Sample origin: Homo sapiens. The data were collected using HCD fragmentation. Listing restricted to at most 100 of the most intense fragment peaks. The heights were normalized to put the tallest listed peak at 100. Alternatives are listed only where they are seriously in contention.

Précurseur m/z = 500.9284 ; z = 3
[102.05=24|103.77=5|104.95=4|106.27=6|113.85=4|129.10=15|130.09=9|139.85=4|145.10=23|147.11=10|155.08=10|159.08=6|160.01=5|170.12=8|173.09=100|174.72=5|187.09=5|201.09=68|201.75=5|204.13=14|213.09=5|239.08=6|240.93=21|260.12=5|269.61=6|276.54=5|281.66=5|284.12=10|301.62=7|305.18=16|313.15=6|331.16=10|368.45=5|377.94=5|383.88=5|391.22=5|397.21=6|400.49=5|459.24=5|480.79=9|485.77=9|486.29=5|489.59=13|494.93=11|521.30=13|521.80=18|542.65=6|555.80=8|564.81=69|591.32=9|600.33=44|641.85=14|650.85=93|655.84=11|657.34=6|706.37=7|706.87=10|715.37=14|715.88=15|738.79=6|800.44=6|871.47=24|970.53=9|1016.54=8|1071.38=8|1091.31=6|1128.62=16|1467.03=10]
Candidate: AETASAVATRTHTGK
Assignment confidence: confident
Modified residues: none
Molecular formula: C61H105N21O23
Calculated mass: 1499.7692 Da
Precursor error: -3.9 ppm
Source protein: Nuclear receptor coactivator 7 (NCOA7, Q8NI08)
Taxon: Homo sapiens
Precursor neutral mass: 1499.763 Da
Annotation:
102.05: E immonium
129.10: y1-H2O
130.09: y1-NH3
147.11: y1
159.08: int AS
173.09: a2
201.09: b2
204.13: y2
260.12: int TAS
284.12: b3-H2O
305.18: y3
331.16: int TASA
485.77: y9^2
494.93: precursor-H2O^3
521.30: y10^2
555.80: y11-H2O^2
564.81: y11^2
591.32: y12-H2O^2
600.33: y12^2
641.85: y13-H2O^2
650.85: y13^2
706.37: y14-H2O^2
706.87: y14-H2O^2 M+1
715.37: y14^2
800.44: y7
871.47: y8
970.53: y9
1128.62: y11